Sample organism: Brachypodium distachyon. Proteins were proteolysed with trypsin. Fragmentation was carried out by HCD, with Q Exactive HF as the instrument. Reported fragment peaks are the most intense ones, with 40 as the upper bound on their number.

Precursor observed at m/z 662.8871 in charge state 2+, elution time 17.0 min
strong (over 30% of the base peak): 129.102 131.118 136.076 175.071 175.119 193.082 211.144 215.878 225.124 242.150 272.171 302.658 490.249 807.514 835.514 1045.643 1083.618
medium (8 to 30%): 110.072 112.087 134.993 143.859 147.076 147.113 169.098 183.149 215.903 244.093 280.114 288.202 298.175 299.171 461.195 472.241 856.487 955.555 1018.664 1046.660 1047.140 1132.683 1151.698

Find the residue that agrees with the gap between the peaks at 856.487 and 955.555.
Measured gap 99.068 versus residue mass 99.068: a match to valine (V).

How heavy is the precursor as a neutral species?
Computed: 1323.760 Da. Method: (m/z − 1.00728) × 2.

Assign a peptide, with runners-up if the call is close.
  IQGAVRPIPLSSS | 99%

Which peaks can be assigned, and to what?
| m/z | ion |
|---|---|
| 1083.618 | y11 |
| 242.150 | b2 |
| 835.514 | b8 |
| 490.249 | y5 |
| 175.071 | y2-H2O |
| 193.082 | y2 |
| 225.124 | b2-NH3 |
| 211.144 | PI internal |
| 1045.643 | b10 |
| 807.514 | a8 |
| 183.149 | PI-CO internal |
| 299.171 | b3 |
| 280.114 | y3 |
| 298.175 | PLS internal |
| 1132.683 | b11 |
| 856.487 | y8 |
| 472.241 | y5-H2O |
| 112.087 | Imm-R-NH3 |
| 955.555 | y9 |

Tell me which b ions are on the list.
b2, b3, b8, b10 and b11.

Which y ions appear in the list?
y2, y3, y5, y8, y9 and y11.

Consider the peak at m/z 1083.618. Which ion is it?
Assignment for m/z 1083.618: y11, i.e. the last 11 residues (GAVRPIPLSSS), charge 1+.

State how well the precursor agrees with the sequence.
Calculated m/z: 662.8828; error: +6.5 ppm.